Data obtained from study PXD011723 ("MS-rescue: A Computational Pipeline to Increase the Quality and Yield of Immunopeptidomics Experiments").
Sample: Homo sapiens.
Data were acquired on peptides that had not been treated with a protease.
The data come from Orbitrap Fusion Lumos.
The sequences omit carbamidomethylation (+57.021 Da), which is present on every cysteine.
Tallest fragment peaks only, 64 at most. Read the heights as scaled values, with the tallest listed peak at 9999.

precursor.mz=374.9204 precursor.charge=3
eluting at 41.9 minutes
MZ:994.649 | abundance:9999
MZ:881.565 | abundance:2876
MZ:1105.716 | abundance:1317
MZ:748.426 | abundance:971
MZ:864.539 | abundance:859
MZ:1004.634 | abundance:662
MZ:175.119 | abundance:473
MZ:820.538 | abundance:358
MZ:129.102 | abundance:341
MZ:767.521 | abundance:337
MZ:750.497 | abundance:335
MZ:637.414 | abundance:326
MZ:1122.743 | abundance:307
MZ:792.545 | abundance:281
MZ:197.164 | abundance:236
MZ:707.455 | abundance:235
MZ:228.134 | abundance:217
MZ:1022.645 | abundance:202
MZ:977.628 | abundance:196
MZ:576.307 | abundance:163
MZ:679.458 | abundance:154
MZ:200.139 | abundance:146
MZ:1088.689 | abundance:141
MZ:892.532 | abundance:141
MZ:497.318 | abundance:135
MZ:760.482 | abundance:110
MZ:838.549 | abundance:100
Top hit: KLNIRPLLR
Confidence: very high
Modified residues: none | Cleavages seen: 4 of 8 | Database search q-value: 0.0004
Assigned peaks:
175.12 → y1
200.14 → int. LN-CO
228.13 → int. LN
497.32 → int. LNIR
637.41 → y5-NH3
750.50 → y6-NH3
767.52 → y6
864.54 → y7-NH3
881.57 → y7
977.63 → y8-NH3
994.65 → y8
1122.74 → prec